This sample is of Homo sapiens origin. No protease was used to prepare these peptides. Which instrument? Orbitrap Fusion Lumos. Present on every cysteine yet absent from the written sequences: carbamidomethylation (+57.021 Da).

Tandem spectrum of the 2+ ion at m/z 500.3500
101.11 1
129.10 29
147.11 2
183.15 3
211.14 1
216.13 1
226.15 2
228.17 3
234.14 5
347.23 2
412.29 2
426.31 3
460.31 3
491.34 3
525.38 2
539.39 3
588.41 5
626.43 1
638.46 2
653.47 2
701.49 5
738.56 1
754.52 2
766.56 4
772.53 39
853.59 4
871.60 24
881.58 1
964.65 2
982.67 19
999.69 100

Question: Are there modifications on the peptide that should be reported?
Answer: No, there is none to report.

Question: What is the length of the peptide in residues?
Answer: Residue count: 9.

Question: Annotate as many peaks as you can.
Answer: 999.69 (parent), 772.53 (y(7)), 129.10 (y(1)-H2O), 871.60 (y(8)), 234.14 (y(2)), 701.49 (y(6)), 588.41 (y(5)), 766.56 (b(7)), 853.59 (b(8)), 491.34 (parent-H2O++), 228.17 (b(2)), 426.31 (AIKI internal), 460.31 (y(4)), 147.11 (y(1)), 347.23 (y(3)), 653.47 (b(6)), 412.29 (b(4)), 754.52 (y(7)-H2O), 211.14 (b(2)-NH3), 738.56 (a(7)), 101.11 (a(1)), 216.13 (y(2)-H2O)

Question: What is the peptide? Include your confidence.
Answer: KVAIKIISK, very high

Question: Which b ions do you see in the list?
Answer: b2, b4, b6, b7 and b8.

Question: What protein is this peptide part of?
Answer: Serine/threonine-protein kinase Chk2 (CHEK2, O96017), residues 245 to 253.